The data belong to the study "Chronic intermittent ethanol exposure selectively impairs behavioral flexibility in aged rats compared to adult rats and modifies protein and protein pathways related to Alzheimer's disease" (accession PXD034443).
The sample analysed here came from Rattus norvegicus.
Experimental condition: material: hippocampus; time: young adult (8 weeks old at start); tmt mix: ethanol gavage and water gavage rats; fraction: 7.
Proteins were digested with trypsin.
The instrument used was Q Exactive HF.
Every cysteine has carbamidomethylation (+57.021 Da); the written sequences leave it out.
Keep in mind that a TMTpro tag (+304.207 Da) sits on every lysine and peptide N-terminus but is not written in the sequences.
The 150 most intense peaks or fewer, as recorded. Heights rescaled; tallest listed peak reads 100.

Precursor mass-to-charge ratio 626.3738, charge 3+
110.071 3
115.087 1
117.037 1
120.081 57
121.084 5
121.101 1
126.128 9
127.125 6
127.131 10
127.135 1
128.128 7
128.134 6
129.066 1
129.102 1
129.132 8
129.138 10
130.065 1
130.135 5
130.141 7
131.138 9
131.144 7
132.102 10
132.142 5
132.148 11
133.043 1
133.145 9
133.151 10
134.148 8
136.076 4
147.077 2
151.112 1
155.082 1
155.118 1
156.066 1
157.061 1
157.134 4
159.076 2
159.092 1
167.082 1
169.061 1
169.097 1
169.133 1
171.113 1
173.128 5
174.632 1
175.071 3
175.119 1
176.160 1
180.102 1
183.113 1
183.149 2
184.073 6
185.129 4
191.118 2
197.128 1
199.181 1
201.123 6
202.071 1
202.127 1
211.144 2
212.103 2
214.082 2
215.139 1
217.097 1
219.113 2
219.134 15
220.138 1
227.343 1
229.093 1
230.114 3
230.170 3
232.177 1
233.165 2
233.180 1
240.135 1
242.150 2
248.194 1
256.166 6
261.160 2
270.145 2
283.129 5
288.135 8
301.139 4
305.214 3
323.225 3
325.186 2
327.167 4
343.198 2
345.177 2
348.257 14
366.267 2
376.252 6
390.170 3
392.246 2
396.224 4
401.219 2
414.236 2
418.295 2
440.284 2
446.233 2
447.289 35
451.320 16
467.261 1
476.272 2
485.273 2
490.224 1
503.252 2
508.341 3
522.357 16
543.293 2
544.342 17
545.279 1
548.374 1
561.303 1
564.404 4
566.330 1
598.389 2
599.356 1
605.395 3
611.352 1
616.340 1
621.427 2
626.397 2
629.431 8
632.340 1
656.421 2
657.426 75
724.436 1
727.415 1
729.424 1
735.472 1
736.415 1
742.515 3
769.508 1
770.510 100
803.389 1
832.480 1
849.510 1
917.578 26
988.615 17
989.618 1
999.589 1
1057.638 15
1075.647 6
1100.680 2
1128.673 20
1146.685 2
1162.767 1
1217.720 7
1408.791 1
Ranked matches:
- AAPILFASAALALGSSL	0.99
Chemical formula: C81[13C]7H146N18[15N]2O24
Theoretical neutral mass: 1876.0994 Da
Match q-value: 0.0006
From protein: Synaptic vesicle glycoprotein 2A (Sv2a, Q02563)
Organism: Rattus norvegicus
Observed mass: 1876.100 Da
Cleavage: one end was not made by the enzyme
Order taken from the database: L11-A12, L13-S15, S16-L17
What each peak is: immonium F (120.081); immonium F isotope (121.084); reporter (126.128); reporter (127.125); reporter (127.131); reporter (127.135); reporter (128.128); reporter (128.134); reporter (129.132); reporter (129.138); reporter (130.135); reporter (130.141); reporter (131.138); reporter (131.144); reporter (132.142); reporter (132.148); reporter (133.145); reporter (133.151); reporter (134.148); int(SS-CO) (147.077); int(SS-H2O) (157.061); int(AL-CO) (157.134); int(AS) (159.076); int(AP) (169.097); int(LG) (171.113); int(SS) (175.071); int(PI-CO) (183.149); int(AL) (185.129); int(FA-CO) (191.118); y2-H2O (201.123); y2-H2O isotope (202.127); int(PI) (211.144); int(ASA-H2O) (212.103); int(FA) (219.113); y2 (219.134); y2 isotope (220.138); int(ASA) (230.114); int(LF-CO) (233.165); int(ALG) (242.150); int(AAL) (256.166); int(LF) (261.160); cleaved tag (305.214); int(SAAL) (343.198); y4-H2O (345.177); a1 (348.257); b1 (376.252); b2 (447.289); y5 (476.272); b3 (544.342); a4 (629.431); b4 (657.426); a5 (742.515); b5 (770.510); b6 (917.578); b7 (988.615); b7 isotope (989.618); b8-H2O (1057.638); b8 (1075.647); b9-H2O (1128.673); b9 (1146.685); b10 (1217.720)